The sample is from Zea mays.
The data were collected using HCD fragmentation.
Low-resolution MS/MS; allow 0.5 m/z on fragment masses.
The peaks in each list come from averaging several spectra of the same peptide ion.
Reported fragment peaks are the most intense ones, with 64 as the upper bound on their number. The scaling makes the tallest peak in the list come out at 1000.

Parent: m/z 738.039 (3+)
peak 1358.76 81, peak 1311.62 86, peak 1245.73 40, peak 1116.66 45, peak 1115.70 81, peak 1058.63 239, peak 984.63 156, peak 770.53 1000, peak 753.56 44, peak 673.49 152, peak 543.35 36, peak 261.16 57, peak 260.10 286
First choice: VC(cam)LVGMGHNEMTLPLTAAAAR
Confidence: 90%
PTMs: carbamidomethylation on C2; Molecular formula: C93H158N28O28S3; Monoisotopic mass: 2211.0962 Da; Order not shown by the fragments: V1-C2, L3-H8, N9-E10, T12-L13, L15-R21
Fragment ions: 260.10 is b_2; 543.35 is y_6-NH3; 673.49 is y_7; 753.56 is y_8-NH3; 770.53 is y_8; 984.63 is y_10; 1115.70 is y_11; 1116.66 is y_11 M+1; 1311.62 is b_12-H2O; 1358.76 is y_13